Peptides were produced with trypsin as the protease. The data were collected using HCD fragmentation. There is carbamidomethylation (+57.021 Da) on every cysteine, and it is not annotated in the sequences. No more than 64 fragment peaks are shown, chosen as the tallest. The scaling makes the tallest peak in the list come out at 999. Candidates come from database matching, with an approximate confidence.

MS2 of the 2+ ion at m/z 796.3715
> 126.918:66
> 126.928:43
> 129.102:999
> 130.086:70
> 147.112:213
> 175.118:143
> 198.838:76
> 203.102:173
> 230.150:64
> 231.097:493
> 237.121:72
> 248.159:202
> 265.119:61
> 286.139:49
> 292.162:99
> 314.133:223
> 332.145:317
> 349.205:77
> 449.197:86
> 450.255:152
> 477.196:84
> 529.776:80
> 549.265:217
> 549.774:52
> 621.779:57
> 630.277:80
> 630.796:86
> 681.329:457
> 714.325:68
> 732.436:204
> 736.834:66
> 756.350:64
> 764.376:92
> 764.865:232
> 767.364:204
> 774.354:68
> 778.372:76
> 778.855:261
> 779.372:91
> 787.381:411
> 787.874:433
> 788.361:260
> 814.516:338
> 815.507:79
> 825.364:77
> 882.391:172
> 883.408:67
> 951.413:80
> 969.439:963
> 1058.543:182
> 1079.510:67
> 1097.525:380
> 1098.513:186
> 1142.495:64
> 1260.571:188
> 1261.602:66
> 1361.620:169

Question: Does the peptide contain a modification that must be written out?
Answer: Nope.

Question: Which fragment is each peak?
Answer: y1 at 147.11, y2 at 248.16, y3 at 349.21, y4 at 450.26, y7 at 767.36, y8 at 882.39, y9 at 969.44, y10 at 1097.53, y10(2+) at 549.27, y11 at 1260.57, y11(2+) at 630.80, y12 at 1361.62, y12(2+) at 681.33, b2 at 231.10, b3 at 332.15, b7 at 825.36, b10 at 1142.50, y1-18 at 129.10, y1-17 at 130.09, y2-18 at 230.15, y9-18 at 951.41, y10-18 at 1079.51, y13-18(2+) at 736.83, b3-18 at 314.13, b4-18 at 477.20, b13-18(2+) at 714.33, a2 at 203.10, internal YK at 292.16

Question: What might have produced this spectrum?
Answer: TETYKSDSTETTTK
Confidence: very high, 99%

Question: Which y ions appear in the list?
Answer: y1, y2, y3, y4, y7, y8, y9, y10, y11 and y12.

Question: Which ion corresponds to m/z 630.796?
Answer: mz=630.796; ion=y11(2+); description=the last 11 residues (YKSDSTETTTK), charge 2+

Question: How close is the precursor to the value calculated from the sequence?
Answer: The calculated m/z comes out at 796.3703, for an error of +1.5 ppm.

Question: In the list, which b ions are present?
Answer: b2, b3, b7 and b10.